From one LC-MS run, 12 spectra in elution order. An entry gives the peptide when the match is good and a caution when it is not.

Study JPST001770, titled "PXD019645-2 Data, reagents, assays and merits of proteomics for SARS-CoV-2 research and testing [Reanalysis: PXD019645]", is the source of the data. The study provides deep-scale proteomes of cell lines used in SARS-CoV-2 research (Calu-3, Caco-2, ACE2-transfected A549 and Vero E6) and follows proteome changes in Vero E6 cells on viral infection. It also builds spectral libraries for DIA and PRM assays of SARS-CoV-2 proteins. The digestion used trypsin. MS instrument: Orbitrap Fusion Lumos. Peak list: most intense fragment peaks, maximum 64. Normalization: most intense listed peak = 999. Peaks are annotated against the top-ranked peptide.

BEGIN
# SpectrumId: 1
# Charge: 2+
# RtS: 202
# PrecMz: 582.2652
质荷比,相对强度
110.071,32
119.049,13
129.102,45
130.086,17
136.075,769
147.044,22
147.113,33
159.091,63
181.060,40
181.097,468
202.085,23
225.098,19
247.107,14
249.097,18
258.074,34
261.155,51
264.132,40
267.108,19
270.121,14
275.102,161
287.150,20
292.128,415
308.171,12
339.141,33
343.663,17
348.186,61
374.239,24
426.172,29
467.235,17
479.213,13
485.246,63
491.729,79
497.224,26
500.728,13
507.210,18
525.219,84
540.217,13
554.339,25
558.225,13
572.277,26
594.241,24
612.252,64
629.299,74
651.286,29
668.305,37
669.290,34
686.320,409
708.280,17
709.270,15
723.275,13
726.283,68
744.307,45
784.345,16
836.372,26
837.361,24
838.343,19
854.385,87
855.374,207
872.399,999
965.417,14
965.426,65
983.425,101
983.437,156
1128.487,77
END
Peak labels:
872.399	y8
136.075	imm. Y
292.128	b2
686.320	y7
855.374	y8-NH3
275.102	b2-NH3
983.437	y9-NH3
854.385	y8-H2O
491.729	y9-H2O²⁺
629.299	y6
159.091	imm. W
485.246	y4
348.186	y3
261.155	y2
129.102	y1-H2O
264.132	a2
668.305	y7-H2O
669.290	y7-NH3
147.113	y1
339.141	internal HSN
110.071	imm. H
426.172	internal SHSN
572.277	y5
225.098	internal SH
343.663	y7²⁺
467.235	y4-H2O
130.086	y1-NH3
500.728	y9²⁺
Plausible peptides:
#1 YQWGGSHSNK, firm
Modified residues: none; Intensity explained: 72%; Backbone bonds with an ion: 9 of 9

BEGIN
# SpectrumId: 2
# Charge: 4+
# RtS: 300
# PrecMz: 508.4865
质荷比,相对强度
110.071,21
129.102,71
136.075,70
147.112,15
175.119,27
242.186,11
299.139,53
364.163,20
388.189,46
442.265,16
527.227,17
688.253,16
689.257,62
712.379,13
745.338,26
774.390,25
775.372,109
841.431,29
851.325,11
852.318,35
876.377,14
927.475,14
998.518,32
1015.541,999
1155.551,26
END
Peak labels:
129.102	y1-H2O
1155.551	y10
745.338	b7
110.071	imm. H
364.163	b7-H2O²⁺
147.112	y1
876.377	b8
Plausible peptides:
#1 GQHEVHGMPSANTHNTWK, tentative

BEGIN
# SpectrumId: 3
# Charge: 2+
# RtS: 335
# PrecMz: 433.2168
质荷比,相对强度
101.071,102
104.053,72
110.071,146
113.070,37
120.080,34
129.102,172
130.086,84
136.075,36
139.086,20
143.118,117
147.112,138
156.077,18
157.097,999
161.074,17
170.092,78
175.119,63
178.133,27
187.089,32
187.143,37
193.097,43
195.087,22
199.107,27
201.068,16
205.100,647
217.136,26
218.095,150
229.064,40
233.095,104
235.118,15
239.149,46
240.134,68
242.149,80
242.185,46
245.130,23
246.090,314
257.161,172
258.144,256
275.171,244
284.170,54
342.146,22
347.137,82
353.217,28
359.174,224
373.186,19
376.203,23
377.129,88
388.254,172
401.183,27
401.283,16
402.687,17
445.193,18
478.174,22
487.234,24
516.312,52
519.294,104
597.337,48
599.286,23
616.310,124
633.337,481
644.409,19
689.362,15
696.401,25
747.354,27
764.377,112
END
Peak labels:
205.100	a2
633.337	y5
246.090	internal MN
258.144	y2-NH3
275.171	y2
359.174	internal NMI
129.102	y1-H2O
388.254	y3
257.161	y2-H2O
218.095	internal MN-CO
147.112	y1
616.310	y5-NH3
764.377	y6
233.095	b2
519.294	y4
101.071	imm. Q
377.129	internal MNM
130.086	y1-NH3
347.137	b3
242.149	internal IQ
104.053	imm. M
747.354	y6-NH3
217.136	internal MI-CO
487.234	internal NMIQ
245.130	internal MI
478.174	b4
373.186	internal MIQ
Plausible peptides:
#1 TMNMIQK, firm
Modified residues: none; Intensity explained: 63%; Backbone bonds with an ion: 6 of 6

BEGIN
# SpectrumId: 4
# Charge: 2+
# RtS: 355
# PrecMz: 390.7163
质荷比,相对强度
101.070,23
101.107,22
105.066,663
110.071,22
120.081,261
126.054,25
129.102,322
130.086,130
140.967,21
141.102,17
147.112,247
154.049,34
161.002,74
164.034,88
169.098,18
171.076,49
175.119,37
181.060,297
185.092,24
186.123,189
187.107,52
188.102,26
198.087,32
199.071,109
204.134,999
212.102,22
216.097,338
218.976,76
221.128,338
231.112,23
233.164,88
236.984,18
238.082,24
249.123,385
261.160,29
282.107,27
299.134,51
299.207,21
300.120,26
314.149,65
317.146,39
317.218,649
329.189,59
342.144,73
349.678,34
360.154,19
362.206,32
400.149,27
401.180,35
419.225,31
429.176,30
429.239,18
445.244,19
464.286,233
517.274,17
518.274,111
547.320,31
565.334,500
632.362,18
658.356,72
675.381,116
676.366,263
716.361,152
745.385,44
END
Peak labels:
204.134	y2
317.218	y3
565.334	y5
249.123	internal TF
216.097	b2
221.128	internal TF-CO
129.102	y1-H2O
676.366	y6-NH3
120.081	imm. F
147.112	y1
464.286	y4
186.123	y2-H2O
130.086	y1-NH3
675.381	y6-H2O
199.071	b2-NH3
233.164	internal FL-CO
187.107	y2-NH3
299.134	b3-H2O
317.146	b3
198.087	b2-H2O
362.206	internal TFL
547.320	y5-H2O
419.225	internal TFLG
261.160	internal FL
300.120	b3-NH3
188.102	a2
101.070	imm. Q
231.112	internal TF-H2O
101.107	imm. K
299.207	y3-H2O
Plausible peptides:
#1 SQTFLGK, firm
Modified residues: none; Intensity explained: 71%; Backbone bonds with an ion: 5 of 6

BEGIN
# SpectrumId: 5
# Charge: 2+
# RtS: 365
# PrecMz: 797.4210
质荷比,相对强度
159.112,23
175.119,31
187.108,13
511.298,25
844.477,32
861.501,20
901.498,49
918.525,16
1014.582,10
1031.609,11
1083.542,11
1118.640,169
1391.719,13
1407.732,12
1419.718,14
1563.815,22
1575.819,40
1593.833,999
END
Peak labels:
1593.833	parent
1118.640	y11
901.498	y9-NH3
844.477	y8-NH3
175.119	y1
511.298	y5
159.112	a2
861.501	y8
918.525	y9
1419.718	b15
187.108	b2
1391.719	a15
1407.732	y14
1031.609	y10
1083.542	b11
1014.582	y10-NH3
Plausible peptides:
#1 SVSSDSLGPPRPAPAR, good
Modified residues: none; Intensity explained: 96%; Backbone bonds with an ion: 7 of 15

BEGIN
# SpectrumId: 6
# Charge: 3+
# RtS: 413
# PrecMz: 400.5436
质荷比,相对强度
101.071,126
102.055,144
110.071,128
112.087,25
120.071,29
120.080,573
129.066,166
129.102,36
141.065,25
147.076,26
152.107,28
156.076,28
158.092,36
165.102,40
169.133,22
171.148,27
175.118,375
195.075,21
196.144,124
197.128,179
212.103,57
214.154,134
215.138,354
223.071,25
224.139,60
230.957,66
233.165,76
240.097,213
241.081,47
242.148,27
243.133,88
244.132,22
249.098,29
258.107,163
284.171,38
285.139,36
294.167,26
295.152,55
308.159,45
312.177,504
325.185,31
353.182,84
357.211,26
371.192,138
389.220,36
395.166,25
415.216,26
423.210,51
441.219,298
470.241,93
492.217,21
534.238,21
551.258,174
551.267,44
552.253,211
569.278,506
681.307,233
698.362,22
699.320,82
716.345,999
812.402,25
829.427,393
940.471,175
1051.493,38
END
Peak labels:
716.345	y5
120.080	imm. F
569.278	y4
312.177	y2
829.427	y6
175.118	y1
215.138	a2
441.219	y3
240.097	internal EQ-H2O
552.253	y4-NH3
258.107	internal EQ
102.055	imm. E
371.192	b3
214.154	internal QL-CO
110.071	imm. H
101.071	imm. Q
470.241	y7-H2O²⁺
243.133	b2
353.182	b3-H2O
699.320	y5-NH3
295.152	y2-NH3
423.210	y3-H2O
551.267	y4-H2O
285.139	y4²⁺
158.092	y1-NH3
242.148	internal QL
415.216	y6²⁺
294.167	y2-H2O
395.166	internal QEH
112.087	imm. R-NH3
812.402	y6-NH3
Plausible peptides:
#1 LEQLFQEHR, firm
Modified residues: none; Intensity explained: 75%; Backbone bonds with an ion: 7 of 8

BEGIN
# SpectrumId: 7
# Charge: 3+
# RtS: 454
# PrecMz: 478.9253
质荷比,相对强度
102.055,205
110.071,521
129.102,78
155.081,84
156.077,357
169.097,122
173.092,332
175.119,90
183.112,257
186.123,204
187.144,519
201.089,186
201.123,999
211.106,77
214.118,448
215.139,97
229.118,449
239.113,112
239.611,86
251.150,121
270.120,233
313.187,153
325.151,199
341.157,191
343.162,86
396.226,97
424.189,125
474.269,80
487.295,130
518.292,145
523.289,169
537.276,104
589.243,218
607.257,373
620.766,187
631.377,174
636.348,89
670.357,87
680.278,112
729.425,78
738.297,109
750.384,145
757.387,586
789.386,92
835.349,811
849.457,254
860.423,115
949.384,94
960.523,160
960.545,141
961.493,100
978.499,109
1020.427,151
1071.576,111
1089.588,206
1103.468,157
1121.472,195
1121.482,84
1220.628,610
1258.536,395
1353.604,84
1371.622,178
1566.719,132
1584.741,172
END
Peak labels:
1220.628	y10
187.144	a2
1089.588	y9
102.055	imm. E
186.123	y3-H2O²⁺
631.377	y5
518.292	y4
960.545	y8
1071.576	y9-H2O
215.139	b2
175.119	y1
Plausible peptides:
#1 TLMESNKLETIR, firm
Modified residues: none; Intensity explained: 18%; Backbone bonds with an ion: 6 of 11

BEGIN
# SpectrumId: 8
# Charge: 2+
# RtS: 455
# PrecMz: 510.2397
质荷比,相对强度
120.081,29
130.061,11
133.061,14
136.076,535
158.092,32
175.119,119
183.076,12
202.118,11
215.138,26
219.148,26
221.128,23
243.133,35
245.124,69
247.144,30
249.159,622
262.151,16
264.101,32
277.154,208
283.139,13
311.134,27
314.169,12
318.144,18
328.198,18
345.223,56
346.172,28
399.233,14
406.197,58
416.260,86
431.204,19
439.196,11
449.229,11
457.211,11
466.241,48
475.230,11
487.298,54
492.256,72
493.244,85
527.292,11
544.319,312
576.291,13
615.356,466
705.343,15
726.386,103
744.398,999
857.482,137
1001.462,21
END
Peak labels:
175.119	y1
158.092	y1-NH3
705.343	y6
576.291	y5
Plausible peptides:
#1 QWEALC[Carbamidomethyl]GR, fair
#2 QWEAC[Carbamidomethyl]LGR, speculative

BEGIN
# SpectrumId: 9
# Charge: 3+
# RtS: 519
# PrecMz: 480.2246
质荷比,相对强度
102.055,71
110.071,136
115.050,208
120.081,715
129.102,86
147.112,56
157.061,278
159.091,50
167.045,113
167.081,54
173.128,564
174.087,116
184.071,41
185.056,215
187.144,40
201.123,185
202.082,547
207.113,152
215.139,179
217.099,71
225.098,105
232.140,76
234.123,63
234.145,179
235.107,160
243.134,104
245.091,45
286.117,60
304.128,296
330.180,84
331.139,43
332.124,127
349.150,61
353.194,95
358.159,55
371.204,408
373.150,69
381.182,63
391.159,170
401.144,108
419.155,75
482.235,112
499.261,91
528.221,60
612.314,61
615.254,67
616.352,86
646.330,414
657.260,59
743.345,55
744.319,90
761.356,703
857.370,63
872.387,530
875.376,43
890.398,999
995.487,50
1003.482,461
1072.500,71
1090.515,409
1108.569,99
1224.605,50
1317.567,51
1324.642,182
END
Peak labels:
890.398	y7
120.081	imm. F
761.356	y6
173.128	internal SL-CO
202.082	b2
872.387	y7-H2O
1003.482	y8
646.330	y5
1090.515	y9
371.204	y3
185.056	b2-NH3
201.123	internal SL
215.139	internal LE-CO
234.145	y2
391.159	internal DFQ
235.107	internal FS
207.113	internal FS-CO
110.071	imm. H
332.124	b3-NH3
174.087	a2
482.235	y4-NH3
225.098	internal HS
243.134	internal LE
353.194	y3-H2O
499.261	y4
129.102	y1-H2O
419.155	b4-NH3
102.055	imm. E
1072.500	y9-H2O
381.182	y6²⁺
349.150	b3
528.221	internal DFQH
147.112	y1
743.345	y6-H2O
358.159	internal LED
331.139	b3-H2O
184.071	b2-H2O
Plausible peptides:
#1 SNFSLEDFQHSK, firm
Modified residues: none; Intensity explained: 77%; Backbone bonds with an ion: 10 of 11

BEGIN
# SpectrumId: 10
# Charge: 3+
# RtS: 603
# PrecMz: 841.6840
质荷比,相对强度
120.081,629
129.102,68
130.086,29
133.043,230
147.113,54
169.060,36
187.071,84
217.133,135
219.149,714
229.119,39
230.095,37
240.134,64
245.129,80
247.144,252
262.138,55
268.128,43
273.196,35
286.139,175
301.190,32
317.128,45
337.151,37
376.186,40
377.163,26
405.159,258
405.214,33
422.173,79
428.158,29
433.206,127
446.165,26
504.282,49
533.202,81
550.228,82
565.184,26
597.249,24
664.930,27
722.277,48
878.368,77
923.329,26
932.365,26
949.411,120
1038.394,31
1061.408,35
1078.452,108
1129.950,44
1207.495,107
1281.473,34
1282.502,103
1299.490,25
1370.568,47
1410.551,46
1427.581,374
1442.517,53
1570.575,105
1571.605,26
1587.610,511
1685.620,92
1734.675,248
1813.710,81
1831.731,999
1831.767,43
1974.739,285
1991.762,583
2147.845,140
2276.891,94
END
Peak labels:
1831.731	y15
219.149	a2
120.081	imm. F
1991.762	y16
1587.610	y13
1427.581	y12
1974.739	y16-NH3
405.159	internal C[Carbamidomethyl]PF
247.144	b2
1734.675	y14
133.043	imm. C(cam)
286.139	internal VEG
2147.845	y18
217.133	internal PF-CO
433.206	b4
949.411	y8
1078.452	y9
1207.495	y10
1570.575	y13-NH3
2276.891	y19
187.071	internal EG
550.228	y4
533.202	y4-NH3
1813.710	y15-H2O
245.129	internal PF
422.173	y3
878.368	y7
129.102	y1-H2O
262.138	y2
147.113	y1
722.277	y6
1370.568	y11
1410.551	y12-NH3
317.128	internal GVC[Carbamidomethyl]
1129.950	y19-H2O²⁺
268.128	internal VEG-H2O
376.186	b3
229.119	internal VE
169.060	internal EG-H2O
405.214	a4
130.086	y1-NH3
565.184	internal C[Carbamidomethyl]PFC[Carbamidomethyl]
446.165	internal EGVC[Carbamidomethyl]
Plausible peptides:
#1 FVEGVC[Carbamidomethyl]PFC[Carbamidomethyl]GYEEARGDQC[Carbamidomethyl]DK, firm
Modified residues: carbamidomethylation on C6, carbamidomethylation on C9 and carbamidomethylation on C19; Intensity explained: 90%; Backbone bonds with an ion: 18 of 20

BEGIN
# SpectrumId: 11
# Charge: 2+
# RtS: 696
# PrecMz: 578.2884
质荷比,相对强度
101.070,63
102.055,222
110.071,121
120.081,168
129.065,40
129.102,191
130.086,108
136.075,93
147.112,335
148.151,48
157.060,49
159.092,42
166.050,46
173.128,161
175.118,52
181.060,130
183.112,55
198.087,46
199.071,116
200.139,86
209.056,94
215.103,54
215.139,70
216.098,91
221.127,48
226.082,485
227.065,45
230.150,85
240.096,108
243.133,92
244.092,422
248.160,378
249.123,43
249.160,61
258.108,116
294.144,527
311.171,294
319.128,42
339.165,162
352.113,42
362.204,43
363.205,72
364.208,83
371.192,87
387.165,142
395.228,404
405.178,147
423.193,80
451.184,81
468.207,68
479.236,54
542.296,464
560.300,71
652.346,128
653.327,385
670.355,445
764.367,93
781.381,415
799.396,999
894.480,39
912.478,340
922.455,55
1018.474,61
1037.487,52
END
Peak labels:
799.396	y6
226.082	b2-H2O
542.296	y4
670.355	y5
244.092	b2
781.381	y6-H2O
395.228	y3
653.327	y5-NH3
248.160	y2
912.478	y7
147.112	y1
102.055	a1
129.102	y1-H2O
120.081	imm. F
339.165	b3-H2O
405.178	internal EQF
387.165	internal EQF-H2O
652.346	y5-H2O
258.108	internal EQ
130.086	y1-NH3
240.096	internal EQ-H2O
243.133	internal IE
216.098	a2
371.192	internal IEQ
230.150	y2-H2O
215.139	internal IE-CO
468.207	b4-H2O
101.070	imm. Q
221.127	internal FT-CO
227.065	b2-NH3
249.123	internal FT
Plausible peptides:
#1 ENIEQFFTK, firm
Modified residues: none; Intensity explained: 71%; Backbone bonds with an ion: 7 of 8

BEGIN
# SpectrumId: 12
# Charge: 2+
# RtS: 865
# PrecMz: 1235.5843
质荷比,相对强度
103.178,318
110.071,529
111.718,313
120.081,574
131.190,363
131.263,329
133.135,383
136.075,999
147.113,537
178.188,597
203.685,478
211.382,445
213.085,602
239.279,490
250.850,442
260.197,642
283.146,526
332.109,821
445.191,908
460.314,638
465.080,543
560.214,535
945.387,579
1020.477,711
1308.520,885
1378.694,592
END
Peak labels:
445.191	b4
1308.520	b11
332.109	b3
260.197	y2
460.314	y4
1378.694	y13
945.387	b8
120.081	imm. F
147.113	y1
560.214	b5
110.071	imm. H
Plausible peptides:
#1 DTDLDTFHFSELSTGETNSLIK, good
Modified residues: none; Intensity explained: 49%; Backbone bonds with an ion: 9 of 21